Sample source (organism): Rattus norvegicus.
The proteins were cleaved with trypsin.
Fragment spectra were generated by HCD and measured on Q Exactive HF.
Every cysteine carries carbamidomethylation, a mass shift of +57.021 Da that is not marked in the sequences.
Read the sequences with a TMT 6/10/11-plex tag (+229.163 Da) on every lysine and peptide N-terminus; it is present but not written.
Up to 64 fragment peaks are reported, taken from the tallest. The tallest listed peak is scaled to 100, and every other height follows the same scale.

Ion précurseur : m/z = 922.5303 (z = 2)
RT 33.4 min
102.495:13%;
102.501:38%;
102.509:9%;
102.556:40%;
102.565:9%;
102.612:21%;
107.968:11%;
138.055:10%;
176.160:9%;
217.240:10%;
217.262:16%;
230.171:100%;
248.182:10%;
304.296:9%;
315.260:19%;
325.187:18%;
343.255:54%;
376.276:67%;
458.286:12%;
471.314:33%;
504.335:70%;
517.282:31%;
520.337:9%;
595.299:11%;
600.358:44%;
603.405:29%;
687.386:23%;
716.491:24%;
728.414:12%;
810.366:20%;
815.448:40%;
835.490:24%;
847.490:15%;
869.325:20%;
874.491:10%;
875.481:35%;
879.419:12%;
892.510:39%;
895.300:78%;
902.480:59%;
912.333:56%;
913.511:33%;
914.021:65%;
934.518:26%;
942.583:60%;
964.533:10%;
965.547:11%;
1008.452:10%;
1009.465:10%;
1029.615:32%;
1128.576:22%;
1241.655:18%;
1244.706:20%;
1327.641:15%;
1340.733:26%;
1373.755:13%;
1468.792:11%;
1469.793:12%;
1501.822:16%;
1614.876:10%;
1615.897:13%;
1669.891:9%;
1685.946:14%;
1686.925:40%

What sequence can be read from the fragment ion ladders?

In neutral form, the 2+ precursor at m/z 922.5303 has a mass of 1843.046 Da.

Reading from the C-terminal end, the y series starts at water plus a proton (19.018):
y1 376.276: +357.258 = K(+229.16)
y2 504.335: +128.059 = Q
y3 603.405: +99.070 = V
y4 716.491: +113.086 = L/I
y6 942.583: +226.092 = perhaps E + P (order unknown)
y7 1029.615: +87.032 = S
y9 1244.706: +215.091 = perhaps N + T, or Q + S (order unknown)
y10 1373.755: +129.049 = E
y11 1501.822: +128.067 = Q
From the final y ion to the whole peptide (MH+): 342.23 = L/I with the terminal +229.16

Starting from a proton (1.007), the b series reads from the N-terminus:
b1 343.255: +342.248 = L/I with the terminal +229.16
b2 471.314: +128.059 = Q
b3 600.358: +129.044 = E
b4 687.386: +87.028 = S
b5 815.448: +128.062 = Q
b6 902.480: +87.032 = S
b8 1128.576: +226.096 = perhaps E + P (order unknown)
b9 1241.655: +113.079 = L/I
b10 1340.733: +99.078 = V
b11 1468.792: +128.059 = Q
MH+ - H2O - last b ion: 357.25 = K(+229.16)

Result: LQESQS[226.096]LVQK, incomplete where a mass is shown. L stands for leucine or isoleucine, which have the same mass.

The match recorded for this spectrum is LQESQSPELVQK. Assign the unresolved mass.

The gap of 226.096 is PE, calculated 226.095.
Calculated mass 1843.046 Da; observed 1843.046 Da.

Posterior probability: 0.99
Ions assigned: {"y1": 376.276, "y2": 504.335, "y3": 603.405, "y4": 716.491, "y6": 942.583, "y7": 1029.615, "y9": 1244.706, "y10": 1373.755, "y11": 1501.822, "b1": 343.255, "b2": 471.314, "b3": 600.358, "b4": 687.386, "b5": 815.448, "b6": 902.480, "b8": 1128.576, "b9": 1241.655, "b10": 1340.733, "b11": 1468.792, "a1": 315.260, "a6": 874.491, "p-17^2+": 914.021, "cleaved tag": 230.171, "b11 isotope": 1469.793}